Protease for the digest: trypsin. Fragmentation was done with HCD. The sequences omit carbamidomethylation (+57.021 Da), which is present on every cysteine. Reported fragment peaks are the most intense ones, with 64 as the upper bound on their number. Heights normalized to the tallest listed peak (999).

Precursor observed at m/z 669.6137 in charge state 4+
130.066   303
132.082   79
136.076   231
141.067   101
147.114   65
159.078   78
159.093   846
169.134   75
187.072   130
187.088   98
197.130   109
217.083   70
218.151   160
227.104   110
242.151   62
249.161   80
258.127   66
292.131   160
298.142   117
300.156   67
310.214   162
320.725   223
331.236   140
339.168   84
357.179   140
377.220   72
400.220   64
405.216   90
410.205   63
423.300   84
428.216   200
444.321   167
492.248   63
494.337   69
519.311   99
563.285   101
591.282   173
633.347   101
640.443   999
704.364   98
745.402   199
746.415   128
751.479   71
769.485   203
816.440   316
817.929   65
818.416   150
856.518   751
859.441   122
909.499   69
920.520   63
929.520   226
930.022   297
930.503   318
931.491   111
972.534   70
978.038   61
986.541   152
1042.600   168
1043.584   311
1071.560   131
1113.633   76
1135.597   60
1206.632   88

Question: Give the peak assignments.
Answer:
y_1: 147.114
y_2: 218.151
y_3: 331.236
y_4: 444.321
y_6: 640.443
y_6^2: 320.725
y_7: 769.485
y_8: 856.518
y_9: 1042.600
y_10: 1113.633
y_17^2: 929.520
y_18^2: 986.541
b_2: 187.072
b_3: 300.156
b_4: 357.179
b_5: 428.216
b_6: 591.282
b_7: 704.364
b_8: 818.416
b_10: 1071.560
y_7-18: 751.479
y_17-18^2: 920.520
b_4-18: 339.168
b_5-18: 410.205
a_2: 159.078
a_5: 400.220
a_6: 563.285
int. PV-28: 169.134
int. PV: 197.130
int. SE: 217.083
int. PE: 227.104
int. LGA: 242.151
int. AW: 258.127
int. GAY: 292.131
int. APE: 298.142
int. PVL: 310.214
int. LGAY: 405.216
int. PVLL: 423.300
int. PPAPE: 492.248
int. PVLLA: 494.337
Imm-Y: 136.076
Imm-W: 159.093
y_17^2 M+1: 930.022

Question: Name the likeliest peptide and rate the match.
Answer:
#1 ADLGAYLNPRPPAPEAWSEPVLLAK: 0.99

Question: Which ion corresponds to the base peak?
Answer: The signal at m/z 640.443 corresponds to y_6, namely the last 6 residues (PVLLAK), charge 1+.

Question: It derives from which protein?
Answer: Sialidase-2 (NEU2, Q9Y3R4), residues 305 to 329.